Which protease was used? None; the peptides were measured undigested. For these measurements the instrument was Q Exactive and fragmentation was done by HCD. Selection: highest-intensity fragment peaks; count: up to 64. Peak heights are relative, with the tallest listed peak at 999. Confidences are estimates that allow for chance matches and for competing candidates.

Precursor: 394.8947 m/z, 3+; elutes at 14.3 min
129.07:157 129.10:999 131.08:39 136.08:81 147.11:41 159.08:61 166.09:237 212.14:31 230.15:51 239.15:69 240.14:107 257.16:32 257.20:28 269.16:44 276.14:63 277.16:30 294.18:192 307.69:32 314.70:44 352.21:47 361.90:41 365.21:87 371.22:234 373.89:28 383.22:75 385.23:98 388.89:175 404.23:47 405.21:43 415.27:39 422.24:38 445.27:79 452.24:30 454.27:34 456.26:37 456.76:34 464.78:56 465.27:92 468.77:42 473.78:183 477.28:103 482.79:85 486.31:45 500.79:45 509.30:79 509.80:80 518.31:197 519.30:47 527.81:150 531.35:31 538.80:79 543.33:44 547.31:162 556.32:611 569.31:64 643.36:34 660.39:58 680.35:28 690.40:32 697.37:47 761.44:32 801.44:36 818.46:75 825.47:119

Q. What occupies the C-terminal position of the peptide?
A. F (phenylalanine).

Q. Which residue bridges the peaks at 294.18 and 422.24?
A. With a residue mass of 128.06, glutamine (Q) matches the gap of 128.06.

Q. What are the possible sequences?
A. AGTKKQFQKF (prob. 0.99)

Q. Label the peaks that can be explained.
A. 166.09 y1, 294.18 y2, 422.24 y3, 569.31 y4, 697.37 y5, 825.47 y6, 477.28 y7++, 527.81 y8++, 352.21 y8+++, 556.32 y9++, 371.22 y9+++, 129.07 b2, 486.31 b5, 307.69 b6++, 761.44 b7, 509.30 b9++, 277.16 y2-NH3, 404.23 y3-H2O, 405.21 y3-NH3, 680.35 y5-NH3, 468.77 y7-NH3++, 519.30 y8-NH3++, 547.31 y9-H2O++, 500.79 b9-NH3++, 388.89 prec-H2O+++, 131.08 int. GT-CO, 159.08 int. GT, 212.14 int. TK-H2O, 230.15 int. TK, 257.16 int. KQ, 257.20 int. KK, 276.14 int. QF, 415.27 int. GTKK, 509.80 b9++ isotope